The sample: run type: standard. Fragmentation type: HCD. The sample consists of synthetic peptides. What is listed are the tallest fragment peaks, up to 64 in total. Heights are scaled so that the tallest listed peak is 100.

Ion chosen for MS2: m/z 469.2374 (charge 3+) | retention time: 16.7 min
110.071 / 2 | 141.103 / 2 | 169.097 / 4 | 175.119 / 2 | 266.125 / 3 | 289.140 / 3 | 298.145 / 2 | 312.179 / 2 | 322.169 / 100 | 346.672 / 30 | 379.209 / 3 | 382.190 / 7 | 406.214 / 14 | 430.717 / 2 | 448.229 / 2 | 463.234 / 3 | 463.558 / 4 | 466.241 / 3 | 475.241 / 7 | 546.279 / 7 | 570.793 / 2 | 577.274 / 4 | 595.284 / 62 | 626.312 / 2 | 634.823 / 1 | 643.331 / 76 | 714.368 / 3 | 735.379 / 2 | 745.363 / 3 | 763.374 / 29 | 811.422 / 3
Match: HQLSEPAPAYHR
Confidence: confident, 99%
Close rivals: -
Molecular formula: C62H92N20O18; Calculated monoisotopic mass: 1404.6898 Da; Mass error: +0.4 ppm; Matched intensity: 99%; Backbone bonds with an ion: 11 of 11; Measured neutral mass: 1404.690 Da
Assigned peaks: y5 2+ (322.169), y5 (643.331), b5 (595.284), b6 2+ (346.672), b7 (763.374), y7 2+ (406.214), y4 (546.279), b7 2+ (382.190), y3 (475.241), b5-H2O (577.274), internal PA (169.097), p-NH3 3+ (463.558), b2 (266.125), p-H2O 3+ (463.234), b4 (466.241), y6 (714.368), b7-H2O (745.363), b5-H2O 2+ (289.140), y7 (811.422), b3 (379.209), b5 2+ (298.145), internal PA-CO (141.103), b8 2+ (430.717), a7 (735.379), y10 2+ (570.793), H immonium (110.071), b4-H2O (448.229), y1 (175.119), y2 (312.179), y11 2+ (634.823)